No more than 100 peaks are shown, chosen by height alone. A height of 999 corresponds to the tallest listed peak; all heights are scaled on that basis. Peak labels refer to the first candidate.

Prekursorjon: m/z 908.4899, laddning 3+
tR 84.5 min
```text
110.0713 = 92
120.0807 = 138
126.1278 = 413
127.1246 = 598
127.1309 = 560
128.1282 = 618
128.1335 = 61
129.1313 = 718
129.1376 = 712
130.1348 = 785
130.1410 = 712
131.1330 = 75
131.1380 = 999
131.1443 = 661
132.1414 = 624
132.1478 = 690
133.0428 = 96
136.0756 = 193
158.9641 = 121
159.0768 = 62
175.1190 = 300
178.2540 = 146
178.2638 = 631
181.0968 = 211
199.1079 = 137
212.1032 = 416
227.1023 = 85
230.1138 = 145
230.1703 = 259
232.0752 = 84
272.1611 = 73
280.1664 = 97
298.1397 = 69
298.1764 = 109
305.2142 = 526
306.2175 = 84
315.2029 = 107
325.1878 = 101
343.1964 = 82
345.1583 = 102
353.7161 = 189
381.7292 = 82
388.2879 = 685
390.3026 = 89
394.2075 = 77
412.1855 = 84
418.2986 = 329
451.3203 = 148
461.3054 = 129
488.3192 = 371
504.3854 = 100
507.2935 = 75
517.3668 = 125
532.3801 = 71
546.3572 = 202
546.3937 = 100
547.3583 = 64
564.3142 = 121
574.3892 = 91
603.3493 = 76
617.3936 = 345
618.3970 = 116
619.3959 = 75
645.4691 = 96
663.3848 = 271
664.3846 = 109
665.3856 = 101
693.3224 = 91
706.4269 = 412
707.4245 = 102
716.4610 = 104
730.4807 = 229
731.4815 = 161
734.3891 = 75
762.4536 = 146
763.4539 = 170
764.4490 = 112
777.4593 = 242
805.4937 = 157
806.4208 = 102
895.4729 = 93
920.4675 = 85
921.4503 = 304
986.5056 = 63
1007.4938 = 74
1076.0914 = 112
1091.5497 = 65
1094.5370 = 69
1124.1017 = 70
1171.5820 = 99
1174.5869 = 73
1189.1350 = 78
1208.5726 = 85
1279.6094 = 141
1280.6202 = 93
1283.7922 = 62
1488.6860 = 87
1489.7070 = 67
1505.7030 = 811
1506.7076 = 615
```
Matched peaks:
126.1278 → tag reporter
127.1246 → tag reporter
127.1309 → tag reporter
128.1282 → tag reporter
128.1335 → tag reporter
129.1313 → tag reporter
129.1376 → tag reporter
130.1348 → tag reporter
130.1410 → tag reporter
131.1330 → tag reporter
131.1380 → tag reporter
131.1443 → tag reporter
132.1414 → tag reporter
132.1478 → tag reporter
133.0428 → immonium C(cam)
159.0768 → b_2
175.1190 → y_1
212.1032 → b_3-H2O
230.1138 → b_3
272.1611 → int(SAL)
298.1397 → int(PEA)
305.2142 → whole tag
306.2175 → whole tag 13C
315.2029 → a_4
325.1878 → b_4-H2O
343.1964 → b_4
345.1583 → int(LAC(cam))
412.1855 → int(PEAN)
488.3192 → y_4
603.3493 → y_5
706.4269 → int(C(cam)LK(tmtpro))
707.4245 → int(C(cam)LK(tmtpro)) 13C
734.3891 → y_6
777.4593 → int(AC(cam)LK(tmtpro))
805.4937 → int(C(cam)LK(tmtpro)V)
920.4675 → y_7
1007.4938 → y_8
1094.5370 → y_9
1208.5726 → y_10
1279.6094 → y_11
1280.6202 → y_11 13C
1488.6860 → y_13-NH3
1505.7030 → y_13
1506.7076 → y_13 13C
Peptide candidates:
  ASALAC(cam)LK(tmtpro)VPEANSSWMDTVIR, probability 90%
Modifications: carbamidomethylation on C6 and a TMTpro tag on K8
Chemical formula: C112[13C]7H196N30[15N]2O36S2
Error: +13.6 ppm
Protein: Dihydrolipoyllysine-residue acetyltransferase component of pyruvate dehydrogenase complex, mitochondrial (Dlat, Q8BMF4)
Observed mass: 2722.448 Da

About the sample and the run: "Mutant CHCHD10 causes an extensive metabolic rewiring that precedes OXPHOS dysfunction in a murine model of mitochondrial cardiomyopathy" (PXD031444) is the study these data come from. Sample: Mus musculus. Sample conditions: material: heart. Digestion protease: trypsin. Precursors were fragmented using HCD; instrument: Orbitrap Fusion Lumos.